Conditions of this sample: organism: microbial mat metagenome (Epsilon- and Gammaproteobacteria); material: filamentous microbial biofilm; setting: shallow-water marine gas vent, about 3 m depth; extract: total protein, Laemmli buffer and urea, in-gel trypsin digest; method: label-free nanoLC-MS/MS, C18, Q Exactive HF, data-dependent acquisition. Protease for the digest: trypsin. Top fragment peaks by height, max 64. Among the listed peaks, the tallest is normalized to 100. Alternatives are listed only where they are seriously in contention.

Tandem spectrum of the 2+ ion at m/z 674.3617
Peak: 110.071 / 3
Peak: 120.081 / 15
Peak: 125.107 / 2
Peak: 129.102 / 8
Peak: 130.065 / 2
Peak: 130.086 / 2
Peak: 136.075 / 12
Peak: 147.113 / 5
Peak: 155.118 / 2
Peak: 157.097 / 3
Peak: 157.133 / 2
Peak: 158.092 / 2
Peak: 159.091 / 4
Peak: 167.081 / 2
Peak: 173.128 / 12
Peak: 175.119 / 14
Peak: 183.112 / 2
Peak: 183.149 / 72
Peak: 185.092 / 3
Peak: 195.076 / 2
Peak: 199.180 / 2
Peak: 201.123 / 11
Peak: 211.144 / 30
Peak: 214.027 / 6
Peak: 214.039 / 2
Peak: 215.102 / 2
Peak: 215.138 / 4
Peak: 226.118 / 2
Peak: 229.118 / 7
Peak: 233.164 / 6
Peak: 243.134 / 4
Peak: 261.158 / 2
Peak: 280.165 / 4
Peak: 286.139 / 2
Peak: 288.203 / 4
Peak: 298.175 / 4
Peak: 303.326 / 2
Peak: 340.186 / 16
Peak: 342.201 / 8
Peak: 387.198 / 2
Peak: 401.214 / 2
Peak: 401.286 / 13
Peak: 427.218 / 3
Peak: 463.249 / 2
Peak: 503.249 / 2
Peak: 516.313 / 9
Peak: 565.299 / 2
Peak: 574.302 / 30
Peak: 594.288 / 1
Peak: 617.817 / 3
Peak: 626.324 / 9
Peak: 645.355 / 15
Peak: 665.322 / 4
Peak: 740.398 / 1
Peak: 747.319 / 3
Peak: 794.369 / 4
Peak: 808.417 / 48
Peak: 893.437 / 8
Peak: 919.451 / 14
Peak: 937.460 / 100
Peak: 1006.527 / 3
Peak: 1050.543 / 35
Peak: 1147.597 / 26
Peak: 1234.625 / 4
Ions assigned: imm Y = 136.075, internal SP-CO = 157.097, y1-NH3 = 158.092, internal SP-H2O = 167.081, a2 = 173.128, y1 = 175.119, b2-H2O = 183.112, internal PI-CO = 183.149, internal SP = 185.092, b2 = 201.123, internal PI = 211.144, internal IE-CO = 215.138, internal DI = 229.118, internal IE = 243.134, b3-H2O = 280.165, y2 = 288.203, b3 = 298.175, internal PIE = 340.186, internal DIL = 342.201, y3 = 401.286, internal SPIE = 427.218, internal PIEY = 503.249, y4 = 516.313, y9-H2O^2 = 565.299, y9^2 = 574.302, y10^2 = 617.817, y5 = 645.355, internal PIEYED = 747.319, y6 = 808.417, y7-H2O = 919.451, y7 = 937.460, y8 = 1050.543, y9 = 1147.597, y10 = 1234.625
Suggested sequence: LSPIEYEDILR [confident, 99%]
Precursor error: +0.5 ppm
Share of listed intensity explained: 82%
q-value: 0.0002
Precursor neutral mass: 1346.709 Da
Order not fixed by the main ion series: none